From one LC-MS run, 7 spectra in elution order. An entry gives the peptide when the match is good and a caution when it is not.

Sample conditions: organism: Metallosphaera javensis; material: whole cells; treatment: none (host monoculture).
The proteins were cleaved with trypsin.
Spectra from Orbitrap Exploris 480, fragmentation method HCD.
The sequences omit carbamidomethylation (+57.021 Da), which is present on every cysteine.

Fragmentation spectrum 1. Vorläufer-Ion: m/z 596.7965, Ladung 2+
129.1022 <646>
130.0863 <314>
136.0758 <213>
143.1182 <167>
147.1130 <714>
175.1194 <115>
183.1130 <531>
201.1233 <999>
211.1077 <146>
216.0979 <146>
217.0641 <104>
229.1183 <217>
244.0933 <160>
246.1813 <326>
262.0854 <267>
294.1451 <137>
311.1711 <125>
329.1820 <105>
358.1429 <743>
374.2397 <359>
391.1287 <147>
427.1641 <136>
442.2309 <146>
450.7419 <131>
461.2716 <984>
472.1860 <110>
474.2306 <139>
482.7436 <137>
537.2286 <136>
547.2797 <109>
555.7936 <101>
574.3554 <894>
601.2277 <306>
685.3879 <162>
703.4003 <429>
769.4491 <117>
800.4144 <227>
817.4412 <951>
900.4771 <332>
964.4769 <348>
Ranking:
1. EVM[+15.9949]NEISGAVK: high, 99%
Order not shown by the fragments: E1-V2, G8-A9
Annotation:
* 147.1130 = y1+
* 246.1813 = y2+
* 374.2397 = y4+
* 461.2716 = y5+
* 574.3554 = y6+
* 703.4003 = y7+
* 817.4412 = y8+
* 964.4769 = y9+
* 482.7436 = y9++
* 229.1183 = b2+
* 129.1022 = y1-H2O+
* 130.0863 = y1-NH3+
* 685.3879 = y7-H2O+
* 800.4144 = y8-NH3+
* 900.4771 = y9-CH4SO+
* 450.7419 = y9-CH4SO++
* 474.2306 = y9-NH3++
* 211.1077 = b2-H2O+
* 358.1429 = b3-H2O+
* 472.1860 = b4-H2O+
* 601.2277 = b5-H2O+
* 201.1233 = a2+
* 216.0979 = internal SGA
* 244.0933 = internal NE
* 262.0854 = internal M[+15.9949]N
* 329.1820 = internal ISGA
* 391.1287 = internal M[+15.9949]NE

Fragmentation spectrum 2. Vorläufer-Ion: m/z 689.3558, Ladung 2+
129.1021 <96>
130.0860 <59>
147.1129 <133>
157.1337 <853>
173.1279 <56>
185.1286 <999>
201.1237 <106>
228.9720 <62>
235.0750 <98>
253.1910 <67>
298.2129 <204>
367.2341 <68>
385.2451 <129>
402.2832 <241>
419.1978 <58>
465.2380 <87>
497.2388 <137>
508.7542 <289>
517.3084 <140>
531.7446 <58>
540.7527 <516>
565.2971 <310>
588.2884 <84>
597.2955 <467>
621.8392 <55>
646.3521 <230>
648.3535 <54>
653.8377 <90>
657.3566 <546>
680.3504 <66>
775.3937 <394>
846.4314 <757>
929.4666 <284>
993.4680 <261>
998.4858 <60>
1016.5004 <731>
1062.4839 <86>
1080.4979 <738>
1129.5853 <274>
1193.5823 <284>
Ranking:
1. ALLSM[+15.9949]AEEDRVK: high, 99%
Order not shown by the fragments: R10-V11
Annotation:
* 147.1129 = y1+
* 402.2832 = y3+
* 517.3084 = y4+
* 646.3521 = y5+
* 775.3937 = y6+
* 846.4314 = y7+
* 993.4680 = y8+
* 497.2388 = y8++
* 1080.4979 = y9+
* 540.7527 = y9++
* 1193.5823 = y10+
* 597.2955 = y10++
* 653.8377 = y11++
* 185.1286 = b2+
* 298.2129 = b3+
* 385.2451 = b4+
* 129.1021 = y1-H2O+
* 130.0860 = y1-NH3+
* 929.4666 = y8-CH4SO+
* 465.2380 = y8-CH4SO++
* 1016.5004 = y9-CH4SO+
* 1062.4839 = y9-H2O+
* 508.7542 = y9-CH4SO++
* 531.7446 = y9-H2O++
* 1129.5853 = y10-CH4SO+
* 565.2971 = y10-CH4SO++
* 588.2884 = y10-H2O++
* 621.8392 = y11-CH4SO++
* 367.2341 = b4-H2O+
* 157.1337 = a2+
* 657.3566 = prec-CH4SO++
* 680.3504 = prec-H2O++
* 173.1279 = internal LS-CO
* 201.1237 = internal LS
* 235.0750 = internal SM[+15.9949]
* 419.1978 = internal LSM[+15.9949]A

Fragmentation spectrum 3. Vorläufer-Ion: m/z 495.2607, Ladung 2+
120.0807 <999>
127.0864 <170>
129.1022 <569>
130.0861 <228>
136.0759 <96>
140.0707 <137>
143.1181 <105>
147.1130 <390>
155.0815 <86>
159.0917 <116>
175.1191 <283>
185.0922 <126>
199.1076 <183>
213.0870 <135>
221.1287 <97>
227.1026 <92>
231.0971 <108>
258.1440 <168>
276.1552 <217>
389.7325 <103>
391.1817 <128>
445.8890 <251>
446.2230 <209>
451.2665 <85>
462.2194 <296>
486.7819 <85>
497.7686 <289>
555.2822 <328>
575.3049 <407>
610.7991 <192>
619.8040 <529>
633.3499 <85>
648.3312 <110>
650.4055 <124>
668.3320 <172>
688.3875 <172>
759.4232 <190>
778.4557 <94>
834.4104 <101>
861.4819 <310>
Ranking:
1. ETALLADEK: high, 99%
Order not shown by the fragments: E1-T2
Annotation:
* 147.1130 = y1+
* 276.1552 = y2+
* 391.1817 = y3+
* 462.2194 = y4+
* 575.3049 = y5+
* 688.3875 = y6+
* 759.4232 = y7+
* 231.0971 = b2+
* 129.1022 = y1-H2O+
* 130.0861 = y1-NH3+
* 258.1440 = y2-H2O+
* 213.0870 = b2-H2O+

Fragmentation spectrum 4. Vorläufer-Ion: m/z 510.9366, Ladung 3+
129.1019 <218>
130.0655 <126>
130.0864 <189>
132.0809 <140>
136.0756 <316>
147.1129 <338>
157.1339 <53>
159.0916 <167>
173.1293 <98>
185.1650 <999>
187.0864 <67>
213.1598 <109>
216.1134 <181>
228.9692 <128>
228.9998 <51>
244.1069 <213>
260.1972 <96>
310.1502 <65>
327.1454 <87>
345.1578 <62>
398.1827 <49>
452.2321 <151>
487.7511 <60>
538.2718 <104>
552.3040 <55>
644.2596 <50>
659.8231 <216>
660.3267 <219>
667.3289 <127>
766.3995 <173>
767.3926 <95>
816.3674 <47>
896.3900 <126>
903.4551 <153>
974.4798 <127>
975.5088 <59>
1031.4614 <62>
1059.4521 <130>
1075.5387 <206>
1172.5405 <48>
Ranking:
1. VIGWTAHVDEYLK: high, 99%
Order not shown by the fragments: V1-I2, G3-W4, E10-Y11
Annotation:
* 147.1129 = y1+
* 260.1972 = y2+
* 552.3040 = y4+
* 667.3289 = y5+
* 766.3995 = y6+
* 903.4551 = y7+
* 452.2321 = y7++
* 487.7511 = y8++
* 1075.5387 = y9+
* 538.2718 = y9++
* 659.8231 = y11++
* 213.1598 = b2+
* 129.1019 = y1-H2O+
* 130.0864 = y1-NH3+
* 185.1650 = a2+
* 216.1134 = internal GW-CO
* 244.1069 = internal GW
* 310.1502 = internal TAH
* 327.1454 = internal GWT-H2O
* 345.1578 = internal GWT
* 136.0756 = imm Y
* 159.0916 = imm W
* 660.3267 = y11++ isotope

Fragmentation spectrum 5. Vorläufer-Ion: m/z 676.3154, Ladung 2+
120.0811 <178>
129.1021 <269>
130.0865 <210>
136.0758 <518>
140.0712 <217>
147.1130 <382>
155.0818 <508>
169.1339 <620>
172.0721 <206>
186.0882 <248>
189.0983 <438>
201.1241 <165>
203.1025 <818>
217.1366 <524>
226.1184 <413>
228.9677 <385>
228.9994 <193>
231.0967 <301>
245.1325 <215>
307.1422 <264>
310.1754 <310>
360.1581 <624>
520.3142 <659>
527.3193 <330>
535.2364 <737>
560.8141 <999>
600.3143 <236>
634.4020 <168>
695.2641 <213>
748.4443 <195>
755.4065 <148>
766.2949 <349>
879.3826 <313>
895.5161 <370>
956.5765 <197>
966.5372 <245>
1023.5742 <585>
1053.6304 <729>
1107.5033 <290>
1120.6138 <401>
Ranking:
1. LMDILACPMCK: low, 50%
2. LMDLLACPMCK: low, 50%
Annotation (first sequence):
* 147.1130 = y1+
* 307.1422 = y2+
* 535.2364 = y4+
* 695.2641 = y5+
* 766.2949 = y6+
* 879.3826 = y7+
* 1107.5033 = y9+
* 245.1325 = b2+
* 360.1581 = b3+
* 129.1021 = y1-H2O+
* 130.0865 = y1-NH3+
* 217.1366 = a2+

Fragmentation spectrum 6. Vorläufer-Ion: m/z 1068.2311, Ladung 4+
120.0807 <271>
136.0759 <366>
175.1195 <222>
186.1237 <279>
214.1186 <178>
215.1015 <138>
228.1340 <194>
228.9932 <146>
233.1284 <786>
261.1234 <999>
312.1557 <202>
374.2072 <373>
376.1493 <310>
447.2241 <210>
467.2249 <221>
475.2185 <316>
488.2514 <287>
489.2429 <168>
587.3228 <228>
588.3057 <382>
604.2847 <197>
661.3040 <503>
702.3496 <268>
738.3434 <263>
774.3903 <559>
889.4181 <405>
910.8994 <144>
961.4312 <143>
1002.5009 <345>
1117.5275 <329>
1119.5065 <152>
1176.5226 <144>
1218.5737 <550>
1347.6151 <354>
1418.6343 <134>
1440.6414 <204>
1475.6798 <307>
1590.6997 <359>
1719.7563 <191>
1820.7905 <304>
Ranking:
1. VDPYINVDAGTMNPYMHGEVFVTEDGAETDLDLGHYER: high, 99%
Order not shown by the fragments: V1-D2, V7-N13, P14-H17, G18-V22, G26-A27, Y36-E37
Annotation:
* 175.1195 = y1+
* 467.2249 = y3+
* 604.2847 = y4+
* 661.3040 = y5+
* 774.3903 = y6+
* 889.4181 = y7+
* 1002.5009 = y8+
* 1117.5275 = y9+
* 1218.5737 = y10+
* 1347.6151 = y11+
* 1475.6798 = y13+
* 738.3434 = y13++
* 1590.6997 = y14+
* 1719.7563 = y15+
* 1820.7905 = y16+
* 910.8994 = y16++
* 1176.5226 = y21++
* 1440.6414 = y25++
* 215.1015 = b2+
* 312.1557 = b3+
* 475.2185 = b4+
* 588.3057 = b5+
* 702.3496 = b6+
* 447.2241 = a4+
* 186.1237 = internal NV-CO
* 214.1186 = internal NV
* 228.1340 = internal IN
* 233.1284 = internal PY-CO
* 261.1234 = internal PY
* 374.2072 = internal PYI
* 376.1493 = internal DPY
* 488.2514 = internal PYIN
* 587.3228 = internal PYINV
* 120.0807 = imm F
* 136.0759 = imm Y

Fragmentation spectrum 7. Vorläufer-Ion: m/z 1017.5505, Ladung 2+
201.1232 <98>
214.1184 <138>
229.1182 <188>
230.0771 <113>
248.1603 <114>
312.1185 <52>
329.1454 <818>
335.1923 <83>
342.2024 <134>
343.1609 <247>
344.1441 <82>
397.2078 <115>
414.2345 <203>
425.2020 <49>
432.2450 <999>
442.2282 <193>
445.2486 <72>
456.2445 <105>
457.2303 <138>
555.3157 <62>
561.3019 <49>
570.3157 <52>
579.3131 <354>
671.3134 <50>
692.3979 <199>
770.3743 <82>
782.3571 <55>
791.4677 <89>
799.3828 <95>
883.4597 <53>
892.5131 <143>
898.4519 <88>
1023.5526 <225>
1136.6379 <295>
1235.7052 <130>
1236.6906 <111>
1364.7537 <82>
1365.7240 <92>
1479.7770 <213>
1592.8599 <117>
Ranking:
1. VNDLLDEVIMTVLFPSTK: fairly high, 90%
Order not shown by the fragments: V1-N2, T17-K18
Annotation:
* 248.1603 = y2+
* 335.1923 = y3+
* 432.2450 = y4+
* 579.3131 = y5+
* 692.3979 = y6+
* 791.4677 = y7+
* 892.5131 = y8+
* 1023.5526 = y9+
* 1136.6379 = y10+
* 1235.7052 = y11+
* 1364.7537 = y12+
* 1479.7770 = y13+
* 1592.8599 = y14+
* 214.1184 = b2+
* 329.1454 = b3+
* 442.2282 = b4+
* 555.3157 = b5+
* 799.3828 = b7+
* 898.4519 = b8+
* 414.2345 = y4-H2O+
* 561.3019 = y5-H2O+
* 312.1185 = b3-NH3+
* 425.2020 = b4-NH3+
* 782.3571 = b7-NH3+
* 201.1232 = internal TV
* 229.1182 = internal DL
* 230.0771 = internal ND
* 342.2024 = internal DLL
* 343.1609 = internal NDL
* 344.1441 = internal DEV
* 445.2486 = internal VIMT
* 456.2445 = internal NDLL
* 457.2303 = internal DLLD